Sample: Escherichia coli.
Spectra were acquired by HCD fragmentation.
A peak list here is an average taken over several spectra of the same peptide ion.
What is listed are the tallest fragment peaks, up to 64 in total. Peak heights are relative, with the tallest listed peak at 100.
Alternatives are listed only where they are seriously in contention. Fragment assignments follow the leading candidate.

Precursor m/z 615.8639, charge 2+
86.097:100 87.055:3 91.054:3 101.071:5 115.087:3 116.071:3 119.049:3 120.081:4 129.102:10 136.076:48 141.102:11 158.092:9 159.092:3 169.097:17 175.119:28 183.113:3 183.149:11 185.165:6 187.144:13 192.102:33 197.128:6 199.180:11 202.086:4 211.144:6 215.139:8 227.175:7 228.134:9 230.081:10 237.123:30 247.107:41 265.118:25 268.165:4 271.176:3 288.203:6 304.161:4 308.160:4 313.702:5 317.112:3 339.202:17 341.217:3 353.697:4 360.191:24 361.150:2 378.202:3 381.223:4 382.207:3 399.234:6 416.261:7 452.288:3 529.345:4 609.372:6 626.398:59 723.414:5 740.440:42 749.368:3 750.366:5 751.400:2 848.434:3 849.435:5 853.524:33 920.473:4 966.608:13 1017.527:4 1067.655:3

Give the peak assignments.
175.119 y1 +R, 288.203 y2 +L, 416.261 y3 +Q, 529.345 y4 +I, 626.398 y5 +P, 313.702 y5^2+, 740.440 y6 +N, 853.524 y7 +L, 966.608 y8 +I, 1067.655 y9 +T, 265.118 b2 +YT, 378.202 b3 +I, 158.092 y1-17, 271.176 y2-17, 399.234 y3-17, 609.372 y5-17, 723.414 y6-17, 247.107 b2-18, 360.191 b3-18, 237.123 a2, 183.149 PI-28 internal, 187.144 TI-28 internal, 197.128 TI-18 internal, 199.180 IL-28 internal, 211.144 PI internal, 215.139 TI internal, 227.175 IL internal, 228.134 LN internal, 339.202 PIQ internal, 341.217 ILN internal, 452.288 PIQL internal, 86.097 imm(L/I), 87.055 imm(N), 101.071 imm(Q), 136.076 imm(Y)

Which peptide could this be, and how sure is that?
{"YTILNPIQLR": "secure, 99%"}

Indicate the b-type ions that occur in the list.
b2 and b3.

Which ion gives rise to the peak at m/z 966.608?
Peak m/z 966.608 -> y8: the last 8 residues (ILNPIQLR), charge 1+.